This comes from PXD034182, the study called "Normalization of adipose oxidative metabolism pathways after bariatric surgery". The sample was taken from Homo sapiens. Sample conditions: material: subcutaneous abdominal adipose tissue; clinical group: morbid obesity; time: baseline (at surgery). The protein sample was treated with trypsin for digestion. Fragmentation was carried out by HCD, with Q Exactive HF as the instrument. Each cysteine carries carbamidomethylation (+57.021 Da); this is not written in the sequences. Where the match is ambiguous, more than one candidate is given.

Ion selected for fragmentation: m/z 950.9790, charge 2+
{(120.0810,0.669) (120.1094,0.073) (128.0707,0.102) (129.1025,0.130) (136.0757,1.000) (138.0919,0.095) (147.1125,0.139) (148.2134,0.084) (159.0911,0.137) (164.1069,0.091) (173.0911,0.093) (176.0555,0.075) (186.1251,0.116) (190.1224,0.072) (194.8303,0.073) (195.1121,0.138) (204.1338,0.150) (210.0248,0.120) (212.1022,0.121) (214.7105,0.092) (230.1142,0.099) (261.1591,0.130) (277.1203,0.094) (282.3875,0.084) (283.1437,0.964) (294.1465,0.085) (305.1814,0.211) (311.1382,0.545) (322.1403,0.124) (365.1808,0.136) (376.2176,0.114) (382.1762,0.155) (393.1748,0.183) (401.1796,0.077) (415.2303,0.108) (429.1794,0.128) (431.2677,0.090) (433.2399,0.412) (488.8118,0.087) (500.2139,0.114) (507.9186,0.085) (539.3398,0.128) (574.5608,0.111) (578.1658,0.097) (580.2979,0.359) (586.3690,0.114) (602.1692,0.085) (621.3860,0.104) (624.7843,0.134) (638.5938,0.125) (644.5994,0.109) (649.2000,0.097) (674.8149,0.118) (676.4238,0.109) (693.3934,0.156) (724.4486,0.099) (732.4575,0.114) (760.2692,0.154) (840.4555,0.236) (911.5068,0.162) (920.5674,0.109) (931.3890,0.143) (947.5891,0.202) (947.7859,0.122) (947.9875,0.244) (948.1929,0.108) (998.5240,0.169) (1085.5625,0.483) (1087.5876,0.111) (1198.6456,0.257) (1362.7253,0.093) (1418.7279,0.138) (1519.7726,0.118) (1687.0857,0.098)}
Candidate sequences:
1) FYATGYISSAFLFGATGK - 0.99
PTMs: none | Monoisotopic mass: 1899.9407 Da | Precursor mass error: +1.4 ppm | Intensity explained: 57% | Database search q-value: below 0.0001 | Precursor neutral mass: 1899.943 Da
Peak annotations:
immonium F	120.0810
y1-H2O	129.1025
immonium Y	136.0757
y1	147.1125
internal AT	173.0911
y2-H2O	186.1251
y2	204.1338
internal ATG-H2O	212.1022
internal ATG	230.1142
internal FL	261.1591
a2	283.1437
y3	305.1814
b2	311.1382
internal TGY	322.1403
y4	376.2176
b3	382.1762
internal YATG	393.1748
y5-H2O	415.2303
y5	433.2399
y7	693.3934
y8	840.4555
y9	911.5068
y10	998.5240
y11	1085.5625
y12	1198.6456
y14	1418.7279
y15	1519.7726